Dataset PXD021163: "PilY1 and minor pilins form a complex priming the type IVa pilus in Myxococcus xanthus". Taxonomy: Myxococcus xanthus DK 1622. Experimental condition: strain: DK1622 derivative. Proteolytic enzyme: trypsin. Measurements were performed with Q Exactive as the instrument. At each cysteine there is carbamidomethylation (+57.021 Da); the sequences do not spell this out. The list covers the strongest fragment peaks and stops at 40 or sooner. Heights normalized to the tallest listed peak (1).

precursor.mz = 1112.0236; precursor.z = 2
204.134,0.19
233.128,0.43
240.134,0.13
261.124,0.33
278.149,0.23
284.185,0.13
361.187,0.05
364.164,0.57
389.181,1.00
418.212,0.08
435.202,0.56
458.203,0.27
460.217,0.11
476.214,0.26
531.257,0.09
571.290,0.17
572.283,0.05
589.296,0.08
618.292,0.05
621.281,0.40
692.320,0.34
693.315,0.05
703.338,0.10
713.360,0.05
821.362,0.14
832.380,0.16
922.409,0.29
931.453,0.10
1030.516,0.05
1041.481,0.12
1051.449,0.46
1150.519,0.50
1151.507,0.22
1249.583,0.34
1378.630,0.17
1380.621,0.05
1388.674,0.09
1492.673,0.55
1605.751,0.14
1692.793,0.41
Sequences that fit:
1) AAPYQSINEVVETEAWACGK	99%
Modified residues: only the fixed ones | Elemental formula: C97H147N25O33S | Error: +0.6 ppm | Explained intensity: 84% | Backbone bonds with an ion: 15 of 19 | Protein match: Lipoprotein (MXAN_2903, Q1D8A9) | Protein positions: 443-462 | Precursor neutral mass: 2222.033 Da | Order not shown by the fragments: A1-P3, Y4-Q5, G19-K20
Matched peaks: 204.134 (y2), 233.128 (int. PY-CO), 240.134 (b3), 261.124 (int. PY), 364.164 (y3), 389.181 (int. PYQ), 435.202 (y4), 458.203 (int. EAWA), 460.217 (int. APYQ), 476.214 (int. PYQS), 531.257 (b5), 589.296 (int. PYQSI), 618.292 (b6), 621.281 (y5), 692.320 (y6), 703.338 (int. PYQSIN), 713.360 (b7-H2O), 821.362 (y7), 922.409 (y8), 1051.449 (y9), 1150.519 (y10), 1249.583 (y11), 1378.630 (y12), 1492.673 (y13), 1605.751 (y14), 1692.793 (y15)